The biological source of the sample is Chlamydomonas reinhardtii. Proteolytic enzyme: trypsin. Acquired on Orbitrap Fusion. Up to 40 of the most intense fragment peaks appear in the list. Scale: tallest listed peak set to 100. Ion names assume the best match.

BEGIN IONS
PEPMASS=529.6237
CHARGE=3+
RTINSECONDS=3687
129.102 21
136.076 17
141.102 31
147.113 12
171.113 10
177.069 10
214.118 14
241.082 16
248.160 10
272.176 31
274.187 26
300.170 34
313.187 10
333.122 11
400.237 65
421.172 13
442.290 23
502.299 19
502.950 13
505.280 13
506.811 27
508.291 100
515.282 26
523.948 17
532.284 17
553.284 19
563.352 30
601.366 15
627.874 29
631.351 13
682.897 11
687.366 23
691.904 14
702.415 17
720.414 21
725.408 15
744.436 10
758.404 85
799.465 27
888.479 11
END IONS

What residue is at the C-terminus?
Residue: lysine (K).

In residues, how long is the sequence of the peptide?
14 residues.

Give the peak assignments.
y1-H2O at 129.10, y1 at 147.11, a2 at 177.07, y2 at 248.16, b3 at 333.12, y8 2+ at 442.29, y9 2+ at 506.81, parent-CH4SO 3+ at 508.29, parent-NH3 3+ at 523.95, y10 2+ at 563.35, y11 2+ at 627.87, y12-H2O 2+ at 682.90, y12 2+ at 691.90, y13 2+ at 720.41

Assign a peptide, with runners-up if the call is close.
M(ox)GQEIEVRPGIITK - almost certain, 99%